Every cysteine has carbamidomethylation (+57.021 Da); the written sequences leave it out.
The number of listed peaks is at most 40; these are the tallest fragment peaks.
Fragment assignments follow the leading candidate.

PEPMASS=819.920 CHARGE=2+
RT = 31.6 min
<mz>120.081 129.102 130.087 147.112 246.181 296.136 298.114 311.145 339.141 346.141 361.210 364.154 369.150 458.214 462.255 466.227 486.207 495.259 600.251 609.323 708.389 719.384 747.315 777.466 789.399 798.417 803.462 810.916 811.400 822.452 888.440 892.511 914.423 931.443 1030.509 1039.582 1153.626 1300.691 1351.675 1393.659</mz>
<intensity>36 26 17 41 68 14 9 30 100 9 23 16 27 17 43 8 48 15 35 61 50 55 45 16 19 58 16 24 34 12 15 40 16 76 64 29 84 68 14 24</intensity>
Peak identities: 120.081 (imm F) | 129.102 (y1-H2O) | 130.087 (y1-NH3) | 147.112 (y1) | 246.181 (y2) | 311.145 (a3) | 339.141 (b3) | 361.210 (y3) | 458.214 (a4) | 462.255 (y4) | 466.227 (b8++) | 486.207 (b4) | 600.251 (b5) | 609.323 (y5) | 708.389 (y6) | 719.384 (y12++) | 747.315 (b6) | 803.462 (y7-H2O) | 810.916 (precursor-H2O++) | 811.400 (precursor-NH3++) | 892.511 (y8) | 914.423 (b8-NH3) | 931.443 (b8) | 1030.509 (b9) | 1039.582 (y9) | 1153.626 (y10) | 1300.691 (y11) | 1393.659 (b12)
Shortlist:
- [Carbamyl]-GTHFNFAIVFTDVK - 99%
Modifications: carbamylation on the N-terminus; Explained intensity: 84%; Cleavages seen: 11 of 13; Protein: Histone deacetylase complex subunit SAP18 (SAP18, O00422); Protein's organism: Homo sapiens; Measured neutral mass: 1637.825 Da

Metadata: Sample from Homo sapiens. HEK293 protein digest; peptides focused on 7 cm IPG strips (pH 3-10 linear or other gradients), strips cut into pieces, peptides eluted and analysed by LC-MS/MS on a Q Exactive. Experimental condition: run type: fraction series; strain: HEK293; material: cells; fraction: 08. Proteins were digested with trypsin. Tandem mass spectra were obtained by HCD.